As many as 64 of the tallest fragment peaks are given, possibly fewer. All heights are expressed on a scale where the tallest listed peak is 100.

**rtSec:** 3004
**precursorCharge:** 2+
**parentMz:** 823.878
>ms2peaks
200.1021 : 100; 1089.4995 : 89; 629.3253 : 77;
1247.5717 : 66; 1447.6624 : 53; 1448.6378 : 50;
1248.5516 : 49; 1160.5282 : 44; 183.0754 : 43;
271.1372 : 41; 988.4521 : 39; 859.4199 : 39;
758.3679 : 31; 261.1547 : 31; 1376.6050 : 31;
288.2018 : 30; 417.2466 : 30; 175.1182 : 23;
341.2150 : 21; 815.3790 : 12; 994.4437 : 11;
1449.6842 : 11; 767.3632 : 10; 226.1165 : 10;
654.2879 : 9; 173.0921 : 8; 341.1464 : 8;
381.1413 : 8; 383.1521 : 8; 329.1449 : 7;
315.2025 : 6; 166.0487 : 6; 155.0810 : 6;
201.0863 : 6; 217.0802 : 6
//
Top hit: AQAESATETEPDELR [99%]
Mods: none
Calculated mass: 1645.7431 Da
Intensity explained: 77%
Order not fixed by the main ion series: A1-Q2, P11-D12
Annotated peaks: int(AT-18) (155.0810), int(AT) (173.0921), y1 (175.1182), b2-17 (183.0754), b2 (200.1021), int(AE) (201.0863), int(ES) (217.0802), b3 (271.1372), y2 (288.2018), int(QAE) (329.1449), b4-17 (383.1521), y3 (417.2466), y5 (629.3253), y6 (758.3679), p-17^2 (815.3790), y7 (859.4199), y8 (988.4521), y9 (1089.4995), y10 (1160.5282), y11 (1247.5717), y12 (1376.6050), y13 (1447.6624)

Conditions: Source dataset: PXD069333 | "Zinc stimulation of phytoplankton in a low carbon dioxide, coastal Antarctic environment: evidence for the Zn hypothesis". The sample: organism: marine phytoplankton community (marine metagenome); material: seawater particulate biomass on GFF filter; setting: coastal Antarctic surface ocean, shipboard incubation. Protease used: trypsin. The experiment used Orbitrap Fusion as its mass spectrometer.